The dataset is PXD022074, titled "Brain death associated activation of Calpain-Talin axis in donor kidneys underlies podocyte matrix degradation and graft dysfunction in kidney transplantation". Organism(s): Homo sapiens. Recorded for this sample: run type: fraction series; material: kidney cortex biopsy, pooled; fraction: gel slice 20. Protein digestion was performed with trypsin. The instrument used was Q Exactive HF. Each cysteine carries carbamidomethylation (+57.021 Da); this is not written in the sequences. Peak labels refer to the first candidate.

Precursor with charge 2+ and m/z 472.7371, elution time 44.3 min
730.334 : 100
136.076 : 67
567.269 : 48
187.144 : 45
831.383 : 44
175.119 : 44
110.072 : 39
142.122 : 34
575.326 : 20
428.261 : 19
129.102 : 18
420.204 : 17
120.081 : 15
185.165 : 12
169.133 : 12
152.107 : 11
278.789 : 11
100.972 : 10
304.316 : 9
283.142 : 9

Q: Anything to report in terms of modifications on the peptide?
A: None.

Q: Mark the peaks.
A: imm. F (120.081); imm. Y (136.076); y1 (175.119); a2 (187.144); y3 (420.204); y4 (567.269); y5 (730.334); y6 (831.383)

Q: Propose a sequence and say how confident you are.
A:
  LTYFNMR [high]

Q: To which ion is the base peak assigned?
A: The peak at m/z 730.334 comes from y5, that is, the last 5 residues (YFNMR), charge 1+.

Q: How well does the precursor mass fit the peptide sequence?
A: A theoretical m/z of 472.7366 puts the error at +1.1 ppm.

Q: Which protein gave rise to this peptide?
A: Hematopoietic prostaglandin D synthase (HPGDS, O60760), residues 6 to 12.

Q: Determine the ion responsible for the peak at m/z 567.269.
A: At m/z 567.269 the ion is y4, which denotes the last 4 residues (FNMR), charge 1+.